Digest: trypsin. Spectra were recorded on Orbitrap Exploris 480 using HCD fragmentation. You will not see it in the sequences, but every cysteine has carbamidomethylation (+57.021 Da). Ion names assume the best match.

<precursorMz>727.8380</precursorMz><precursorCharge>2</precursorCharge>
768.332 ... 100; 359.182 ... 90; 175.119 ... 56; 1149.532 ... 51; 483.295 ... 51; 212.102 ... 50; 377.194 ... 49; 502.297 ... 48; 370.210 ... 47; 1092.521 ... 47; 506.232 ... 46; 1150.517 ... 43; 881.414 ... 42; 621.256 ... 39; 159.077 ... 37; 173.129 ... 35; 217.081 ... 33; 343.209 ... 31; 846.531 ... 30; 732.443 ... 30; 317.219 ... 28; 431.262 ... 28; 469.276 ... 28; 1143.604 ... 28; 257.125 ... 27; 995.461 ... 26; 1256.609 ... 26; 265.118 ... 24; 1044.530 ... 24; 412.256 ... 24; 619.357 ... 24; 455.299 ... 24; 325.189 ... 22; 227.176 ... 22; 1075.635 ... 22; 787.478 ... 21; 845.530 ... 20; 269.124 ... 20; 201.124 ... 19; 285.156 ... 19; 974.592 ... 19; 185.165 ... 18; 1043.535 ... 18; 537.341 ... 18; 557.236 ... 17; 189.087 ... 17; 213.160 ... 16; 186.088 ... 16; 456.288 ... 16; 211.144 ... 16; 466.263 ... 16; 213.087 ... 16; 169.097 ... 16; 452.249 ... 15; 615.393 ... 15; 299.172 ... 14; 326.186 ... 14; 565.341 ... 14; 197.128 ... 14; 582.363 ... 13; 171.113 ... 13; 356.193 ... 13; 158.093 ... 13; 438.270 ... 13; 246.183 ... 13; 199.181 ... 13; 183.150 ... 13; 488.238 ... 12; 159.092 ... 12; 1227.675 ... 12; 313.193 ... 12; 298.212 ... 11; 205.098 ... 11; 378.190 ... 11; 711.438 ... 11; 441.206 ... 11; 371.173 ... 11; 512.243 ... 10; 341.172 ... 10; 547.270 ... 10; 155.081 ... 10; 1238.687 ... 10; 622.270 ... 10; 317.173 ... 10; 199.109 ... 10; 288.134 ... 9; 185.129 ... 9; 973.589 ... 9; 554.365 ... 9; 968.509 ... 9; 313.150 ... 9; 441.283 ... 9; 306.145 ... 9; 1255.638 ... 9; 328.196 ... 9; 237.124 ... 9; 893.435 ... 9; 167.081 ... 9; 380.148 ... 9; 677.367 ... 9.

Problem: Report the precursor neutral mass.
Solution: A neutral mass of 1453.661 Da follows from (m/z − 1.00728) × 2.

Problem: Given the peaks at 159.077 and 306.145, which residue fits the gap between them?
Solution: For a gap of 147.068, the match is phenylalanine (F), with residue mass 147.068.

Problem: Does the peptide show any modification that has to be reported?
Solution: Yes, it is modified: oxidation on W11.

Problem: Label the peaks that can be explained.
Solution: {"175.119": "y(1) +R", "377.194": "y(2) +W[Oxidation]", "506.232": "y(3) +E", "621.256": "y(4) +D", "768.332": "y(5) +F", "881.414": "y(6) +L", "441.206": "y(6)++", "995.461": "y(7) +N", "1092.521": "y(8) +P", "1149.532": "y(9) +G", "159.077": "b(2) +TG", "306.145": "b(3) +F", "158.093": "y(1)-NH3", "359.182": "y(2)-H2O", "288.134": "b(3)-H2O", "557.236": "b(6)-NH3", "269.124": "int(GPN)", "325.189": "int(PNL)", "159.092": "imm(W)"}

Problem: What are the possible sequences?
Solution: TGFGPNLFDEW[Oxidation]R, 0.90

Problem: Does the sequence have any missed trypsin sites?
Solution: Zero missed sites.

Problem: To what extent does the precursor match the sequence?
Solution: Expected m/z 727.8386; deviation -0.8 ppm.